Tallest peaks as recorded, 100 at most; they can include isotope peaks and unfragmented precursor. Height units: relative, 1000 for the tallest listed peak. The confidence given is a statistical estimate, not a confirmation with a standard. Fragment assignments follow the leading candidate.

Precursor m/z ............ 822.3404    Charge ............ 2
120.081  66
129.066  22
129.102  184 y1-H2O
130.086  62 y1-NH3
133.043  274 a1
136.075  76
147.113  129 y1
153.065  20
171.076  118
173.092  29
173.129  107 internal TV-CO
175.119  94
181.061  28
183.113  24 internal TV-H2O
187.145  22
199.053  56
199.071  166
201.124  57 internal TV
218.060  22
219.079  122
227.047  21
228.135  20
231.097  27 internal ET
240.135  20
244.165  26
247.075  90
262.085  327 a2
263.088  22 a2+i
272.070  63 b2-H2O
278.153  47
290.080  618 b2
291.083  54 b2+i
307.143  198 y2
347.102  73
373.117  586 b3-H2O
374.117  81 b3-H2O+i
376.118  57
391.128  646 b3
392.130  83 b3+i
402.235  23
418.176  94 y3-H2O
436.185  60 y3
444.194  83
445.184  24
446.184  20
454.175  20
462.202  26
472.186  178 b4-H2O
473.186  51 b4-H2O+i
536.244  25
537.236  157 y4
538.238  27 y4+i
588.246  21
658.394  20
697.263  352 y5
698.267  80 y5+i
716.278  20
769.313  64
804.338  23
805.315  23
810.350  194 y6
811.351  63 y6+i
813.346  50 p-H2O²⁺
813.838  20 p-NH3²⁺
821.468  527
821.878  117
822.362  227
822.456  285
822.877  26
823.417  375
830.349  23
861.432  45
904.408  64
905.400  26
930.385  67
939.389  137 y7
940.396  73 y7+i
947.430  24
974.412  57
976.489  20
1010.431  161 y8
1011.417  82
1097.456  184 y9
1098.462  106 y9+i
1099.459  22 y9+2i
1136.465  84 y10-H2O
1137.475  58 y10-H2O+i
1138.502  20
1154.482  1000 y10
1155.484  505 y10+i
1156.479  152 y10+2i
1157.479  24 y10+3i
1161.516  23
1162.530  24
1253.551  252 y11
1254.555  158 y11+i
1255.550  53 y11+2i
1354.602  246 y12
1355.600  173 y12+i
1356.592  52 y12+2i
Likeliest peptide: C(+57.02)ETVGSAEIC(+57.02)TEC(+57.02)K
Certainty: high
Modifications: carbamidomethylation on C1, carbamidomethylation on C10 and carbamidomethylation on C13 | Elemental formula: C63H106N18O27S3 | Theoretical neutral mass: 1642.6637 Da | Explained intensity: 70% | Backbone bonds with an ion: 12 of 13 | Residues the ladder does not order: C1-E2

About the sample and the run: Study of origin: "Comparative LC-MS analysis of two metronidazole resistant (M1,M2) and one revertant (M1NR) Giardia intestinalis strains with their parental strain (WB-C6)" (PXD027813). Biological source: Giardia lamblia ATCC 50803. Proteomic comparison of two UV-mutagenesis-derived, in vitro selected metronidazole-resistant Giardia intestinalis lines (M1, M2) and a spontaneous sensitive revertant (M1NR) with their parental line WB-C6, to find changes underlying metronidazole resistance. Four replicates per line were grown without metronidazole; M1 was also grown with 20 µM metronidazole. Sample details: material: trophozoite cells; medium: TYI-S-33; strain: WB-C6; genotype: parental, metronidazole sensitive. Digestion protease: trypsin. The measurements used Q Exactive Plus as the mass spectrometer and HCD for fragmentation.